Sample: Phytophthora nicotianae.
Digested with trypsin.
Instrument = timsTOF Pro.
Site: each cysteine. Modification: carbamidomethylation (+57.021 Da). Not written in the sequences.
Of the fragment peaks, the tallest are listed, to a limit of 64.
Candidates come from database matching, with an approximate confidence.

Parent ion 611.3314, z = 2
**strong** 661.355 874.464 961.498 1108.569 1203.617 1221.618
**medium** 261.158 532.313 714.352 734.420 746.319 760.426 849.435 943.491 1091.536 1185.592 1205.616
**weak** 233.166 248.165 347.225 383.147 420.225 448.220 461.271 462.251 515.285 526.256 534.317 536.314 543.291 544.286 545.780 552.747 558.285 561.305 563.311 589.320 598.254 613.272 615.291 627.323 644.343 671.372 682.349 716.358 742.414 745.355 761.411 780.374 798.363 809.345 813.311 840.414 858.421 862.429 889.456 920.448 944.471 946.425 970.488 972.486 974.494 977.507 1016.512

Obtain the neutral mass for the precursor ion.
1220.648 Da, obtained as 2 × (m/z − 1.00728).

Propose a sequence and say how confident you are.
LFSNVEANVTK 99%

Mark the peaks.
248.165 = y2; 347.225 = y3; 461.271 = y4; 532.313 = y5; 661.355 = y6; 760.426 = y7; 874.464 = y8; 961.498 = y9; 1108.569 = y10; 261.158 = b2; 561.305 = b5; 974.494 = b9; 515.285 = y5-NH3; 742.414 = y7-H2O; 943.491 = y9-H2O; 944.471 = y9-NH3; 1091.536 = y10-NH3; 545.780 = y10-H2O^2; 543.291 = b5-H2O; 544.286 = b5-NH3; 233.166 = a2; 448.220 = int(FSNV)

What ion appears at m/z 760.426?
The peak at m/z 760.426 comes from y7, that is, the last 7 residues (VEANVTK), charge 1+.